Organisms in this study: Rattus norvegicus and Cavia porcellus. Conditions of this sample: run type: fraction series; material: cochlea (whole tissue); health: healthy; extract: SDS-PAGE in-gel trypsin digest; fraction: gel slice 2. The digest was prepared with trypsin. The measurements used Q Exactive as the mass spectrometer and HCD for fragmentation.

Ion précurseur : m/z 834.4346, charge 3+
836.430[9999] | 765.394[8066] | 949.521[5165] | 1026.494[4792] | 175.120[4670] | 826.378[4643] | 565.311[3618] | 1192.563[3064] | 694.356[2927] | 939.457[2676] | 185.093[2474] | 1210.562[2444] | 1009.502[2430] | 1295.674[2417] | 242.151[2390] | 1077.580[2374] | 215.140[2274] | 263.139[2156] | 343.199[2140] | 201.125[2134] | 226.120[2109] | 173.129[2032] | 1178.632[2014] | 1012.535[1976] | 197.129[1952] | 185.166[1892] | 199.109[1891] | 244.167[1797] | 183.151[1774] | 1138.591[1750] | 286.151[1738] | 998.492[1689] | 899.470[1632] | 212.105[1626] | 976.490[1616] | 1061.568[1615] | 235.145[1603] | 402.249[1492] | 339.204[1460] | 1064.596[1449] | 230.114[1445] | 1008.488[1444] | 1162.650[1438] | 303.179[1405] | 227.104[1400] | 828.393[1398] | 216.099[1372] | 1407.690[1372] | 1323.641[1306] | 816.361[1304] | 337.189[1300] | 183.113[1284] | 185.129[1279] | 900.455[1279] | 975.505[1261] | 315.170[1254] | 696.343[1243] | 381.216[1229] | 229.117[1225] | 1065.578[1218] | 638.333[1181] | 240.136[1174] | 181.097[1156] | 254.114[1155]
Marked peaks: y1 +R 175.120 | y2 +Q 303.179 | y3 +V 402.249 | y4 +Y 565.311 | y5 +E 694.356 | y6 +A 765.394 | y7 +A 836.430 | y8 +L 949.521 | y9 +Q 1077.580 | y10 +T 1178.632 | b2 +VY 263.139 | b6 826.378 | b7 +L 939.457 | b8 +S 1026.494 | y2-NH3 286.151 | b8-H2O 1008.488 | b10-H2O 1192.563 | b12-NH3 1407.690 | a2 235.145 | a8 998.492 | int(LS-CO) 173.129 | int(LS-H2O) 183.113 | int(SP) 185.093 | int(LA) 185.129 | int(IT-H2O) 197.129 | int(LS) 201.125 | int(TQ-H2O) 212.105 | int(IT) 215.140 | int(DL) 229.117 | int(TQ) 230.114 | int(QL) 242.151 | int(ITQ) 343.199
Best match: VYYREDLSPSITQLAAEYVQR
Confidence in the match: high
Mass error: +8.9 ppm | Intensity explained: 64% | Bond coverage: 14 of 20 | Precursor neutral mass: 2500.282 Da | Order not fixed by the main ion series: V1-Y2, Y3-D6, P9-I11